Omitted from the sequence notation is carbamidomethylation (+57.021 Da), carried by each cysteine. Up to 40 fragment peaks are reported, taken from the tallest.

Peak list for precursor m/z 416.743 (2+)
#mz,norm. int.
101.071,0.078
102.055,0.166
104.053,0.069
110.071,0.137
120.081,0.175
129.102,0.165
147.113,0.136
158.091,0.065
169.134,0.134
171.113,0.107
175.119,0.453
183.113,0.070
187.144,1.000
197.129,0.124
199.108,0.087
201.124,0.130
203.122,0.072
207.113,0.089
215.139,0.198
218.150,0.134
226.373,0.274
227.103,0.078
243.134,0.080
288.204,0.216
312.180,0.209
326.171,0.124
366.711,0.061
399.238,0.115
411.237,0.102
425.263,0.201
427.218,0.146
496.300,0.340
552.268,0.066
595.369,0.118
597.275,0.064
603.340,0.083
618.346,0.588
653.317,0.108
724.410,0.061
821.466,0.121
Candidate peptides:
1) TISALEAK [unlikely, 30%]
2) none of these [likely, 70%]
Observed mass: 831.471 Da
Annotated peaks: 102.055 -> imm. E; 129.102 -> y1-H2O; 147.113 -> y1; 187.144 -> a2; 197.129 -> b2-H2O; 201.124 -> y2-NH3; 215.139 -> b2; 218.150 -> y2; 618.346 -> y6

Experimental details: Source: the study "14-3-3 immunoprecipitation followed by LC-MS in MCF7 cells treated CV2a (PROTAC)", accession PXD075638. Source species: Homo sapiens. The protease here was trypsin. Which instrument and fragmentation? Orbitrap Exploris 480 and HCD.